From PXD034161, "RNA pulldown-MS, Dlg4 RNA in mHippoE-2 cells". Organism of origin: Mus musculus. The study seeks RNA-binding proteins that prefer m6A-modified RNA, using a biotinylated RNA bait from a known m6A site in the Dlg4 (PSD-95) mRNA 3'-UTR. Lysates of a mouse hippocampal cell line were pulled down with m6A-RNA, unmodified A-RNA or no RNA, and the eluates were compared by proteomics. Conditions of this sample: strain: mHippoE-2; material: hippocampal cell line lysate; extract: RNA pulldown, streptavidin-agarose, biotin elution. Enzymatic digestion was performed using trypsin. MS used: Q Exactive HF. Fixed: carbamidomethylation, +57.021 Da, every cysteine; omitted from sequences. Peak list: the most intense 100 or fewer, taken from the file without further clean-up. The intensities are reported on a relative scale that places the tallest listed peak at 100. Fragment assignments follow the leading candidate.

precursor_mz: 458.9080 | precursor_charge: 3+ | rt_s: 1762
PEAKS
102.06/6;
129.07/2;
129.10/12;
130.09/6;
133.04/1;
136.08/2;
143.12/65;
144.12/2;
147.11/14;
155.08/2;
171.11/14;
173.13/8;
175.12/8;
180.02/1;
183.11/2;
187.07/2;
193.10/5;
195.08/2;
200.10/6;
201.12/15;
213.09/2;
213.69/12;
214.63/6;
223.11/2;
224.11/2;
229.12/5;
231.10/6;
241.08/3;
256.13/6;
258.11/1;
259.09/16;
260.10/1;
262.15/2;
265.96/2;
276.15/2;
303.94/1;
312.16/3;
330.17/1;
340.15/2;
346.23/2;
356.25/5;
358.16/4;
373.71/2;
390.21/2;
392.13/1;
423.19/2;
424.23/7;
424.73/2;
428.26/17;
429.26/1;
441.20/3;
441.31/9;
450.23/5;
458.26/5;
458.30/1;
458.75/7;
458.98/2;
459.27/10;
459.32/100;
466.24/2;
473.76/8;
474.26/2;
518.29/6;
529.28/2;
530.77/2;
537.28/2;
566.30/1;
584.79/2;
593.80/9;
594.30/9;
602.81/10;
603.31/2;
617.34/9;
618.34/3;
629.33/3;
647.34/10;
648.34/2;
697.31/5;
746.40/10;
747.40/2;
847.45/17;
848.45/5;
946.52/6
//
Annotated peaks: y_1 = 147.11, y_2 = 276.15, y_4 = 518.29, y_5 = 647.34, y_6 = 746.40, y_6++ = 373.71, y_7 = 847.45, y_7++ = 424.23, y_8 = 946.52, y_8++ = 473.76, y_10++ = 602.81, b_2 = 171.11, y_1-H2O = 129.10, y_1-NH3 = 130.09, y_9-H2O++ = 529.28, y_10-H2O++ = 593.80, a_2 = 143.12, internal VT-CO = 173.13, internal VT-H2O = 183.11, internal VT = 201.12, internal VE = 229.12, internal EE-CO = 231.10, internal EE-H2O = 241.08, internal EE = 259.09, internal EVT-H2O = 312.16, internal EVT = 330.17, internal VEE-H2O = 340.15, internal VEE = 358.16, internal TVEK = 458.26, immonium E = 102.06, a_2 13C = 144.12, internal EE 13C = 260.10, y_7++ 13C = 424.73, y_8++ 13C = 474.26, y_10-H2O++ 13C = 594.30, y_10++ 13C = 603.31, y_5 13C = 648.34, y_6 13C = 747.40, y_7 13C = 848.45
Proposed peptide: AVEEVTVEKNEK
Match confidence: 99%
Modified residues: none
Precursor mass error: -1.2 ppm
Explained intensity: 53%
Bond coverage: 8 of 11
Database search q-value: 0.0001
Protein's organism: Mus musculus
Measured neutral mass: 1373.702 Da